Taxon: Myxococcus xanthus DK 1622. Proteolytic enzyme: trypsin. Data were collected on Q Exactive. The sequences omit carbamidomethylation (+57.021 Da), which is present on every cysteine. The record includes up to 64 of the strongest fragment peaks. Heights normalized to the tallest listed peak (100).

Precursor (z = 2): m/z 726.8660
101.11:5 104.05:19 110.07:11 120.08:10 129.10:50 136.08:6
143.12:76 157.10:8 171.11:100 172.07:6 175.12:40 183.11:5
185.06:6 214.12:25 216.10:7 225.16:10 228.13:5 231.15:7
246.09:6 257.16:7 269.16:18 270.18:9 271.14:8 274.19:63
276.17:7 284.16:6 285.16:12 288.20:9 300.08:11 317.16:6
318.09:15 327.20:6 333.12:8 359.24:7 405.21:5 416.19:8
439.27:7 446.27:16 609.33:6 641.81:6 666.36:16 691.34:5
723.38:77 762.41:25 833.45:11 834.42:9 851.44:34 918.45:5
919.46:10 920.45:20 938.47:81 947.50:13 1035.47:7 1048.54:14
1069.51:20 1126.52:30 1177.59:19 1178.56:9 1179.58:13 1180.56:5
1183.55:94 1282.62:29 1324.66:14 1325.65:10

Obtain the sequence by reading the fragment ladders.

Precursor m/z 726.8660, charge 2+, neutral mass 1451.717 Da.

y series, reading in from the C-terminus, initial value water plus a proton (19.018):
y1 175.12: +156.10 = R
y2 288.20: +113.08 = L/I
y3 359.24: +71.04 = A
y4 446.27: +87.03 = S
y5 609.33: +163.06 = Y
y6 666.36: +57.03 = G
y7 723.38: +57.02 = G
y8 851.44: +128.06 = Q
y9 938.47: +87.03 = S
y10 1069.51: +131.04 = M
y11 1126.52: +57.01 = G
y12 1183.55: +57.03 = G
y13 1282.62: +99.07 = V
Spacing between the final y ion and MH+: 170.10 = possibly A + V, or G + L/I

b ladder from the N-terminus, baseline proton = 1.007:
b2 171.11: +170.10 = possibly A + V, or G + L/I
b3 270.18: +99.07 = V
b4 327.20: +57.02 = G

Combined: (170.10 Da)VGGMSQGGYSALR. These steps give only the mass of each gap. L stands for leucine or isoleucine, which have the same mass.

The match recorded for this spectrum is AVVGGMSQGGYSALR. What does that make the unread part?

170.10 Da is AV, whose residues add up to 170.106.
Peptide mass: 1451.719 Da (calculated).

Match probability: 0.99
Matched peaks:
Imm-M: 104.05
VG-CO internal: 129.10
Imm-Y: 136.08
a2: 143.12
VG internal: 157.10
b2: 171.11
y1: 175.12
VGG internal: 214.12
SQ internal: 216.10
GGM internal: 246.09
b3: 270.18
y2: 288.20
b4: 327.20
GGMS internal: 333.12
y3: 359.24
y4: 446.27
y5: 609.33
y13++: 641.81
y6: 666.36
y7: 723.38
y8: 851.44
y9-H2O: 920.45
y9: 938.47
y10: 1069.51
y11: 1126.52
y12: 1183.55
y13: 1282.62